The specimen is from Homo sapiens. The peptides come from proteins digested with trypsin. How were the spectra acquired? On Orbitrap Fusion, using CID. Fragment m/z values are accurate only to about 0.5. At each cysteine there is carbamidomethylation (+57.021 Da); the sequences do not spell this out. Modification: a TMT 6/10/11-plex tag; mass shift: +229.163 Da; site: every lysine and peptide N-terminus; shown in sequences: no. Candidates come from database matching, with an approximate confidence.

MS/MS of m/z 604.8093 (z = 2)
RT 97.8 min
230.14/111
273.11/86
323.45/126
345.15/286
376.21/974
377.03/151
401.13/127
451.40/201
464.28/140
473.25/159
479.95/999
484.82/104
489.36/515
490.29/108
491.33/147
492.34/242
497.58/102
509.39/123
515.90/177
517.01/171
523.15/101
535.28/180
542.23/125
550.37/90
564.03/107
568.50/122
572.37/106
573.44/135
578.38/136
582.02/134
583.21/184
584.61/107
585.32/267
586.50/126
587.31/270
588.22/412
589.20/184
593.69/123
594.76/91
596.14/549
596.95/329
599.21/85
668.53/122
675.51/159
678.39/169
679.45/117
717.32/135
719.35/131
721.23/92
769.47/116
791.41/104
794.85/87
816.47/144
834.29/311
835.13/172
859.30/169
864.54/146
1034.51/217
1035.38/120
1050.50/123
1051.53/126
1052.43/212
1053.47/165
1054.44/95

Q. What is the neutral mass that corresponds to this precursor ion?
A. In daltons, 1207.604, from (m/z − 1.00728) × 2.

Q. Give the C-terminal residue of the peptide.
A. Arginine, symbol R.

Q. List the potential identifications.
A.
1. DFDALNER, probability 95%

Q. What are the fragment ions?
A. b1 (345.15) | a2 (464.28) | b2 (492.34) | p-H2O 2+ (596.14) | b4 (678.39) | y6 (717.32) | b5 (791.41) | y7 (864.54) | b7 (1034.51) | b7 13C (1035.38)

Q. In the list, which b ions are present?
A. b1, b2, b4, b5 and b7.

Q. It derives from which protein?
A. ADP-ribosylation factor-like protein 13B (ARL13B, Q3SXY8), residues 193 to 200.